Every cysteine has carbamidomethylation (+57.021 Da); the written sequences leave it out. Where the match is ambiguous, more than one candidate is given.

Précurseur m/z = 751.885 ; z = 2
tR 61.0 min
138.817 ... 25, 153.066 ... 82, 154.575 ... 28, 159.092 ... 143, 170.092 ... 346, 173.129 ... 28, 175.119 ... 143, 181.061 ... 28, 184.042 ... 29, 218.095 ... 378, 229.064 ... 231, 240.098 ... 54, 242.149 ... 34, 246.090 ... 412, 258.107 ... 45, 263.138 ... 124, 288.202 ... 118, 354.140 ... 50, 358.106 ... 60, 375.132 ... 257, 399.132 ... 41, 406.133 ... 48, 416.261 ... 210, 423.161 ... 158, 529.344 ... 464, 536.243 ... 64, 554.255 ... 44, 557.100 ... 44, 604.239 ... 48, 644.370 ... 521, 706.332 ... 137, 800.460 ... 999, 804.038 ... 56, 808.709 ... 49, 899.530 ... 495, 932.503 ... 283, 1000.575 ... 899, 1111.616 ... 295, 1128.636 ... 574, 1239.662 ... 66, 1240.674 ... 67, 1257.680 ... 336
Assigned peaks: y1+ = 175.119, y2+ = 288.202, y3+ = 416.261, y4+ = 529.344, y5+ = 644.370, y6+ = 800.460, y7+ = 899.530, y8+ = 1000.575, y9+ = 1128.636, y10+ = 1257.680, b2+ = 246.090, b3+ = 375.132, b5+ = 604.239, y9-NH3+ = 1111.616, y10-H2O+ = 1239.662, b2-NH3+ = 229.064, b3-NH3+ = 358.106, a2+ = 218.095, int. EQ-H2O = 240.098, int. LQ = 242.149, int. EQ = 258.107, y10-H2O+ isotope = 1240.674
Best candidate: NMEQTVK[Formyl]DLQLR
Confidence: highly likely
Modified residues: formylation on K7
Monoisotopic mass: 1501.7559 Da
Bond coverage: 10 of 11
Protein: Myosin-2 (Myh2, G3UW82)
Position in protein: 1792-1803
Observed mass: 1501.755 Da

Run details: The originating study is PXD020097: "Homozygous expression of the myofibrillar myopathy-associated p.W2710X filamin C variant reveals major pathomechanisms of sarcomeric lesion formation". organism=Mus musculus. Sample details: material: soleus muscle fiber sarcoplasm, laser-microdissected; extract: tryptic digest. Proteolysis was carried out with trypsin. Spectrometer: Q Exactive.